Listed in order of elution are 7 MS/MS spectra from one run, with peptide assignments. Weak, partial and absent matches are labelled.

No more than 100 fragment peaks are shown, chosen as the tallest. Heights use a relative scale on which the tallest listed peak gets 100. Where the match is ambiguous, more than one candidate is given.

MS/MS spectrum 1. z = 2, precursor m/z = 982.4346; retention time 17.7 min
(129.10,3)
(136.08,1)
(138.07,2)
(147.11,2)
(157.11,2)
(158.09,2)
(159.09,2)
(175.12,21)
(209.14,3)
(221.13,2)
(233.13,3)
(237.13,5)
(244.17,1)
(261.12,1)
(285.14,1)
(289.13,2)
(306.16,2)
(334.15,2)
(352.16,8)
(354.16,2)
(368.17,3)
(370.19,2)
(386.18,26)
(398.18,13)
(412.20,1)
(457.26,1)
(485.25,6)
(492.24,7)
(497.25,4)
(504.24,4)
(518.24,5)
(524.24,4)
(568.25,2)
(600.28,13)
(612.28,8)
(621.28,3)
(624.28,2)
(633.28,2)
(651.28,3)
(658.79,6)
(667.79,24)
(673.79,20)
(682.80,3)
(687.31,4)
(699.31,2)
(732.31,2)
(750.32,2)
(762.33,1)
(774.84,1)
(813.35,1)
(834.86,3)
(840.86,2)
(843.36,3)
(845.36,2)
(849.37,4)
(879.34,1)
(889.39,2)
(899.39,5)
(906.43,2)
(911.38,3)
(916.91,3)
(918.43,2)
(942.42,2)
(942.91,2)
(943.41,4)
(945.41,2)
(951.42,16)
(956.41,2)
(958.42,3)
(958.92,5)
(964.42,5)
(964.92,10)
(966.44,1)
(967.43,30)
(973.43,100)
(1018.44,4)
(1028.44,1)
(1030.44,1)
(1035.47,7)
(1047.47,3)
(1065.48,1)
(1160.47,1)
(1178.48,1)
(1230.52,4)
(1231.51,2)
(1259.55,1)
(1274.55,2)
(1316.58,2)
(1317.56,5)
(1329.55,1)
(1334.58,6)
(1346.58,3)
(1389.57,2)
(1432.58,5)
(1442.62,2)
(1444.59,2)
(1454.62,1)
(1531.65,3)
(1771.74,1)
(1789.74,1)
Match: TFHVDSPDEREE[+14.0157]W[+15.9949]MR
How sure: moderate, 75%
Annotated peaks: parent-18^2 (973.43), b3 (386.18), y1 (175.12), y10-18^2 (673.79), b5 (600.28), internal HVD (352.16), b4 (485.25), internal HV (237.13), b8 (899.39), y13-18^2 (849.37), b6 (687.31), y7-18^2 (524.24), b3-18 (368.17), internal HV-28 (209.14), y7-18 (1047.47), y10^2 (682.80), y10-18 (1346.58), y2 (306.16), a2 (221.13), W immonium (159.09), y4-18 (633.28), y2-17 (289.13), y1-17 (158.09), y6-18 (918.43), y1-18 (157.11), y5-18 (762.33), a4 (457.26), internal FH (285.14), b14 (1789.74), y9-18 (1259.55), y7 (1065.48), b9 (1028.44), b14-18 (1771.74)

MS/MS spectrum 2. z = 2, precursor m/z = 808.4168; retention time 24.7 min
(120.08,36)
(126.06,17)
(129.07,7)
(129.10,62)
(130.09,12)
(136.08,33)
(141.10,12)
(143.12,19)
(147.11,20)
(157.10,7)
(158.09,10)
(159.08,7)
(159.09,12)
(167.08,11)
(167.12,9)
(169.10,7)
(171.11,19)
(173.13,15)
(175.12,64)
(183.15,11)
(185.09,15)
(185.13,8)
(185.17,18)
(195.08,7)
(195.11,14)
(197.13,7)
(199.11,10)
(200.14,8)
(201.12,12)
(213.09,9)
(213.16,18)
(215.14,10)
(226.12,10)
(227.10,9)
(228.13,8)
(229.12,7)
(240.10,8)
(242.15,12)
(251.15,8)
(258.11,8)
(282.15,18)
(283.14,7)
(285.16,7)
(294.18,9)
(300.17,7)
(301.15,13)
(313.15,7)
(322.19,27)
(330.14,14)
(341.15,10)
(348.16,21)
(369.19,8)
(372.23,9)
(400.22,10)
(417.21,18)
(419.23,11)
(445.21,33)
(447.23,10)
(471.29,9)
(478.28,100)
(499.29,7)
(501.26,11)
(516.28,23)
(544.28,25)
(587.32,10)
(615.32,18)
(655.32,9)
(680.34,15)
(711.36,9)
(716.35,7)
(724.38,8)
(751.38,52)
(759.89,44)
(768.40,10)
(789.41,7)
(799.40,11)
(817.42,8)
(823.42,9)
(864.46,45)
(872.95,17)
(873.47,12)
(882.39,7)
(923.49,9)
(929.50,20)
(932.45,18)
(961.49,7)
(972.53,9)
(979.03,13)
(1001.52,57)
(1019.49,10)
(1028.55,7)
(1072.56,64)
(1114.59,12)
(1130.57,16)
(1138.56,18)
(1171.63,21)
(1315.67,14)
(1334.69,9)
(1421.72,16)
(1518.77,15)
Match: PPSYVAHLASDFGVR
How sure: very strong, 99%
Formula: C74H110N20O21 | Protein match: Plasminogen activator inhibitor 1 (SERPINE1, P05121) | Residues whose order the peaks leave open: S10-D11, F12-V14
Annotated peaks: y4 (478.28), y10 (1072.56), y1 (175.12), internal GV-28 (129.10), y9 (1001.52), y7 (751.38), y8 (864.46), y14^2 (759.89), F immonium (120.08), Y immonium (136.08), b4 (445.21), internal AHL (322.19), b5 (544.28), a5 (516.28), y11 (1171.63), internal PSY (348.16), internal VA (171.11), internal VA-28 (143.12), a4 (417.21), b3 (282.15), b11 (1138.56), b6 (615.32), y13 (1421.72), y14 (1518.77), y6 (680.34), internal PS (185.09), internal PSY-18 (330.14), b2 (195.11), y9^2 (501.26), internal PS-18 (167.08), a6 (587.32), y1-17 (158.09), internal PSYV (447.23), y12 (1334.69), y13^2 (711.36), a2 (167.12), internal PSYVAH (655.32), internal HL (251.15), internal LA (185.13), internal GV (157.10), internal AS (159.08)

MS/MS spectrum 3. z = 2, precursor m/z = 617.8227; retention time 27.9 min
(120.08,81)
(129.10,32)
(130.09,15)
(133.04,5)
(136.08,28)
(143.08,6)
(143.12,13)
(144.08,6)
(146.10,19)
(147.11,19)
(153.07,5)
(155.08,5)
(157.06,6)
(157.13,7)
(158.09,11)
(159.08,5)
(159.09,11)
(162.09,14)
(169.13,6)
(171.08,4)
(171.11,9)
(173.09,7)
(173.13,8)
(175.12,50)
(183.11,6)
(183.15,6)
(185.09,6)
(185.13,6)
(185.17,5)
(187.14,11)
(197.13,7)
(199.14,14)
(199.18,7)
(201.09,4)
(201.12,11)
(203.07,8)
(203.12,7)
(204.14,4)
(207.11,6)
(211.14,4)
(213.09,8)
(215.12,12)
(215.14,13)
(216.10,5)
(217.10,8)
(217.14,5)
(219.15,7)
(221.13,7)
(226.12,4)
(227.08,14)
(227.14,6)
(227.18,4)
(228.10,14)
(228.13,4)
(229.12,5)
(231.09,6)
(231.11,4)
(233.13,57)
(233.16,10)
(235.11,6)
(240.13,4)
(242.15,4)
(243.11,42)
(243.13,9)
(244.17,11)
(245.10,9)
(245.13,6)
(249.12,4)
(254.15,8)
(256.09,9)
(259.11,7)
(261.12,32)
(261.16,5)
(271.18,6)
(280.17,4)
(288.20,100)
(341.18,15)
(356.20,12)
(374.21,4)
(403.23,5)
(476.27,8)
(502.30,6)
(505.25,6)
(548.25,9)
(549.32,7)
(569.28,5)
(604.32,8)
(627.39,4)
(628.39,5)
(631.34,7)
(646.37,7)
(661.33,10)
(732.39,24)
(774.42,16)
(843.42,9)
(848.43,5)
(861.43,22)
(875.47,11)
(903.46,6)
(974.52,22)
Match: [+26.0157]-FSLETEVDLR
How sure: strong, 85%
Protein match: Plasminogen activator inhibitor 1 (SERPINE1, P05121) | Residues whose order the peaks leave open: F1-S2
Annotated peaks: y2 (288.20), F immonium (120.08), a2 (233.13), y1 (175.12), b2-18 (243.11), b2 (261.12), y6 (732.39), y7 (861.43), y8 (974.52), a1 (146.10), internal LE-28 (215.14), b3-18 (356.20), internal SL (201.12), y1-17 (158.09), internal LE (243.13), y7-18 (843.42), internal SL-28 (173.13), y5 (631.34), y2-17 (271.18), internal SL-18 (183.11), y4 (502.30), internal EV (229.12), y3 (403.23), b3 (374.21)

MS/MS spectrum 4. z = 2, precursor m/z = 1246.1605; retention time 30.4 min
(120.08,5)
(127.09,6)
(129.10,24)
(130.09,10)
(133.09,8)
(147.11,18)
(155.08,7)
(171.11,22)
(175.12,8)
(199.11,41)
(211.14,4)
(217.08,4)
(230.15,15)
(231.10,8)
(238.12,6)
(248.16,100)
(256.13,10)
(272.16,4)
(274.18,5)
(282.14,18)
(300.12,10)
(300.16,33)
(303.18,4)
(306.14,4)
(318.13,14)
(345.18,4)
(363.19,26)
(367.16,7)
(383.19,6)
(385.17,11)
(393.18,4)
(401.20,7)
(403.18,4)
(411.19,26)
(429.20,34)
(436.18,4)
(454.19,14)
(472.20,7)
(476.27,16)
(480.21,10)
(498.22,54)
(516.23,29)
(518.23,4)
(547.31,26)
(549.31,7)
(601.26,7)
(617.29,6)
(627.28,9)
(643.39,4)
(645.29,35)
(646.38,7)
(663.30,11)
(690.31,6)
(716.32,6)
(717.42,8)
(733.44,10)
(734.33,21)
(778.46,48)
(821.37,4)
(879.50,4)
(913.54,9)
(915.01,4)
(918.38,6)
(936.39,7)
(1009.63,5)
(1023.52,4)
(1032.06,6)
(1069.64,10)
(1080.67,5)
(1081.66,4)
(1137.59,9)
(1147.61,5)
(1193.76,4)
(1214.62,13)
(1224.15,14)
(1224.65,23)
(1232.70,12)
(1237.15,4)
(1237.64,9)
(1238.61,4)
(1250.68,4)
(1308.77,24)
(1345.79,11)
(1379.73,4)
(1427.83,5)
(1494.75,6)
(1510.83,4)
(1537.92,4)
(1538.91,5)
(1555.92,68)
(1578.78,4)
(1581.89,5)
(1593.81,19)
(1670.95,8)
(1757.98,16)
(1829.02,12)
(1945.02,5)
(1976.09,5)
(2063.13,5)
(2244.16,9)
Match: [+26.0157]-TATESFASDPILYRPVAVALDTK
How sure: strong, 90%
Protein match: Pyruvate kinase PKM (PKM, P14618) | Residues whose order the peaks leave open: T1-A2, P10-I11, P15-A17
Annotated peaks: y2 (248.16), y14 (1555.92), b5-18 (498.22), y14^2 (778.46), b2 (199.11), b6-18 (645.29), b4 (429.20), b3 (300.16), b5 (516.23), y5 (547.31), b4-18 (411.19), y3 (363.19), y1-18 (129.10), a2 (171.11), b7 (734.33), y1 (147.11), b3-18 (282.14), y16 (1757.98), y4 (476.27), y2-18 (230.15), internal TES (318.13), y11 (1232.70), y17 (1829.02), y12 (1345.79), b6 (663.30), internal SDP (300.12), y10 (1069.64), y1-17 (130.09), parent-17^2 (1237.64), y9 (913.54), b21 (2244.16), y15 (1670.95), internal TE (231.10), a4 (401.20), b9 (936.39), y6 (646.38), b7-18 (716.32), b9-18 (918.38), y19^2 (1032.06), y14-18 13C (1538.91), y19 (2063.13), y18 (1976.09), F immonium (120.08), b18 (1945.02), y16^2 (879.50), b14 (1578.78), b8 (821.37), internal SFA (306.14), parent-18^2 (1237.15), y14-18 (1537.92), internal ES (217.08), y3-18 (345.18), internal PILYR (643.39), internal PI (211.14), y17^2 (915.01), internal SFAS (393.18), a3 (272.16)

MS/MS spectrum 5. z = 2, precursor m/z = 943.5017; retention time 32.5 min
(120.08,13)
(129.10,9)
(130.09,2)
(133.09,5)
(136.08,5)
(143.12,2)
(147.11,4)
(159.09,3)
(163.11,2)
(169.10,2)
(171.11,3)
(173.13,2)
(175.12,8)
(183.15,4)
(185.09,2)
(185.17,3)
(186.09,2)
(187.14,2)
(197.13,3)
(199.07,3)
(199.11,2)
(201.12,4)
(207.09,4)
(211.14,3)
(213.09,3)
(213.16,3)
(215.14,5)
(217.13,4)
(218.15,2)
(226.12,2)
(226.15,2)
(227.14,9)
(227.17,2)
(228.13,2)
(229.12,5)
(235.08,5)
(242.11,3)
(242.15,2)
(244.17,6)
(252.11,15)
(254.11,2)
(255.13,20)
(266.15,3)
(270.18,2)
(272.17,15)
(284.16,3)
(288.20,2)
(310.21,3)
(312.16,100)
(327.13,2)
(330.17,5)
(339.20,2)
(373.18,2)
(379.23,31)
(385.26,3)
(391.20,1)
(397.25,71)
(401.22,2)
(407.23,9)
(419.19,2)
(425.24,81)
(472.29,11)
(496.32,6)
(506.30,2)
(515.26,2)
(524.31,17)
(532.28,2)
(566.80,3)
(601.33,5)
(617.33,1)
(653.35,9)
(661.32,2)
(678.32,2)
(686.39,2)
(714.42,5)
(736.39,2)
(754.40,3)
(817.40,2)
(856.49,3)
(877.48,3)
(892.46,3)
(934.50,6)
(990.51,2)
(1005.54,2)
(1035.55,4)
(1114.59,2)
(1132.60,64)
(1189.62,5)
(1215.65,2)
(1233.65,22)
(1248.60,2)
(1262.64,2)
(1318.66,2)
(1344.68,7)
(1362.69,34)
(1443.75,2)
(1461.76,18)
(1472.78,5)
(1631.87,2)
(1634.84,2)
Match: [+26.0157]-LDGLVETPTGYIESLPR
How sure: strong, 85%
Protein match: Nucleosome assembly protein 1-like 1 (NAP1L1, P55209) | Residues whose order the peaks leave open: L1-D2
Annotated peaks: b3 (312.16), b4 (425.24), a4 (397.25), y10 (1132.60), y12 (1362.69), y11 (1233.65), b2 (255.13), y13 (1461.76), b5 (524.31), y2 (272.17), y4 (472.29), a2 (227.14), b6 (653.35), b4-18 (407.23), y1 (175.12), y12-18 (1344.68), y8 (934.50), a5 (496.32), internal VET (330.17), internal VE (229.12), y6 (714.42), y5 (601.33), Y immonium (136.08), y9 (1035.55), internal LP-28 (183.15), internal SL (201.12), a3 (284.16), y3 (385.26), internal GL (171.11), internal LV (213.16), y10^2 (566.80), b7 (754.40), internal LV-28 (185.17), y7 (877.48), internal LP (211.14), b5-18 (506.30), y10-18 (1114.59), internal TP (199.11), internal PTGYIE (661.32), y15 (1631.87), internal GLV (270.18), b7-18 (736.39), internal SL-28 (173.13), internal GL-28 (143.12), y11-18 (1215.65), y13-18 (1443.75), internal PTGYI (532.28), internal PTGY (419.19), y11^2 (617.33)

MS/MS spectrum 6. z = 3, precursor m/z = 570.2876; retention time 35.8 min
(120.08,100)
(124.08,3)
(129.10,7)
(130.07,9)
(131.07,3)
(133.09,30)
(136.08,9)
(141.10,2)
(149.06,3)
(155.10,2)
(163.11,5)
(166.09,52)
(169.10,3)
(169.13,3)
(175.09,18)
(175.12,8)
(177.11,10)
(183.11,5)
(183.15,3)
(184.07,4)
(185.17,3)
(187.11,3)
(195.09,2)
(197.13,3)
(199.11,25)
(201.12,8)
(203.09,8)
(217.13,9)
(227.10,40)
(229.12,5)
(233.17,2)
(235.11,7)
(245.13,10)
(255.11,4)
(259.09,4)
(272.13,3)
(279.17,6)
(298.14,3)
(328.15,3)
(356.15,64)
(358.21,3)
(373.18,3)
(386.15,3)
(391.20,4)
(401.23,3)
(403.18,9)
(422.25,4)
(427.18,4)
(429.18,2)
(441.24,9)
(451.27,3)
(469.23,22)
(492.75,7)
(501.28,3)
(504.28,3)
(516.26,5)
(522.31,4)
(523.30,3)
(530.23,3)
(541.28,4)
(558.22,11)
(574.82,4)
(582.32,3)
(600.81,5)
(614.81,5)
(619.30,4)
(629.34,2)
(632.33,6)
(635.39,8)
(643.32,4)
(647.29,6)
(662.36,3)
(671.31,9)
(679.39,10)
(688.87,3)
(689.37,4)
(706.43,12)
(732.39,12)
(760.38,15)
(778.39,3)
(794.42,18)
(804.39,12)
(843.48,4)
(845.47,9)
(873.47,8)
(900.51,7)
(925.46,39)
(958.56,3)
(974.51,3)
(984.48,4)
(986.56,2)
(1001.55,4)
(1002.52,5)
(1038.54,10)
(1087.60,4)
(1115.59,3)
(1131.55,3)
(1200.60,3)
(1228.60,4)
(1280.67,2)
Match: MAPEEIIMDRPFLF
How sure: very strong, 99%
Formula: C79H121N17O21S2 | Protein match: Plasminogen activator inhibitor 1 (SERPINE1, P05121) | Residues whose order the peaks leave open: M1-A2, P3-E4, P11-F12
Annotated peaks: F immonium (120.08), internal PEE (356.15), y1 (166.09), y7 (925.46), internal PEEI (469.23), y6 (794.42), a2 (175.09), b5 (558.22), y5 (679.39), y8 (1038.54), b6 (671.31), internal MDR (403.18), b2 (203.09), y10-17^2 (632.33), y2 (279.17), internal IMDR (516.26), internal APEE (427.18), a6 (643.32), a5 (530.23), y4 (523.30), internal PFL (358.21), internal APE (298.14), internal RPF (401.23), y5-17 (662.36), b4 (429.18), y10 (1280.67)

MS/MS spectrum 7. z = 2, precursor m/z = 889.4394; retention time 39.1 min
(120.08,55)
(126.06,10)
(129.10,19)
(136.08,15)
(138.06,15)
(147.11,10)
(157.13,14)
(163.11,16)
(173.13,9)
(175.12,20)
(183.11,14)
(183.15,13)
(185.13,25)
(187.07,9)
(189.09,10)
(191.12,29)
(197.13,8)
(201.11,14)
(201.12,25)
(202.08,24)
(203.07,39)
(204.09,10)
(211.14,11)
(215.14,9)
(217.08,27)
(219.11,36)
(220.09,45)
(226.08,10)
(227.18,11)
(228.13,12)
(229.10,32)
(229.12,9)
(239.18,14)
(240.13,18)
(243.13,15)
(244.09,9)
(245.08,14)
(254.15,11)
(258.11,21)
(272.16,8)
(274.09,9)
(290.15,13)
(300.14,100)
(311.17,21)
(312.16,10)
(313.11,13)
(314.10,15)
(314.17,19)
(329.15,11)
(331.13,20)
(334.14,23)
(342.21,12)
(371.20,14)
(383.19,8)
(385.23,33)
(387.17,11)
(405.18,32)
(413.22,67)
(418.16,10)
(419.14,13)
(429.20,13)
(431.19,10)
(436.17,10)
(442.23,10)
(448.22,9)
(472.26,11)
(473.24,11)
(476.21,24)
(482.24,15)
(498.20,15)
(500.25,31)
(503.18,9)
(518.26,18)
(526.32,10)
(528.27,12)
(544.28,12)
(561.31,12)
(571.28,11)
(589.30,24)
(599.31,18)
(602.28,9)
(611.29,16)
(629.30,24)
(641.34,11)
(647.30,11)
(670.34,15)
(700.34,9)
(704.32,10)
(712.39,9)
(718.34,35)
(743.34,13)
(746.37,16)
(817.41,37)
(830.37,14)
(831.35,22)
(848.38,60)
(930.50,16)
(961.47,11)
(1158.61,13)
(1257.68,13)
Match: AFADALEVIPMALSENS
How sure: very strong, 99%
Formula: C78H124N18O27S | Protein match: T-complex protein 1 subunit epsilon (CCT5, P48643) | Residues whose order the peaks leave open: A1-F2, P10-L13, S14-E15, N16-S17
Annotated peaks: internal PMA (300.14), internal IPMA (413.22), y8 (848.38), F immonium (120.08), y2 (220.09), y2-17 (203.07), b8 (817.41), b2 (219.11), b7 (718.34), b4 (405.18), internal PMALS (500.25), a2 (191.12), b5 (476.21), b6 (589.30), y2-18 (202.08), internal PMALSE (629.30), internal FAD (334.14), y8-17 (831.35), internal ADA (258.11), y3-18 (331.13), internal ALE (314.17), b9 (930.50), internal ADAL (371.20), y8-18 (830.37), b2-18 (201.11), b3 (290.15), internal DALE (429.20), y4-17 (419.14), a6 (561.31), b4-18 (387.17), y9 (961.47), y4 (436.17), y4-18 (418.16), b7-18 (700.34), y6-18 (602.28), a5 (448.22)

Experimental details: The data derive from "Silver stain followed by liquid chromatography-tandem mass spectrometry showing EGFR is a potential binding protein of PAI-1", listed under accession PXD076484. Sample from Homo sapiens. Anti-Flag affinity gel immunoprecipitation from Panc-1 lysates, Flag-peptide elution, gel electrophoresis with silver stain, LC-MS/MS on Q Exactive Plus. Experimental condition: strain: Panc-1; material: pancreatic ductal adenocarcinoma cells; treatment: pull-down with bait Flag-PAI-1; extract: anti-Flag immunoprecipitate. The protease here was trypsin. The measurements used Q Exactive Plus as the mass spectrometer and HCD for fragmentation.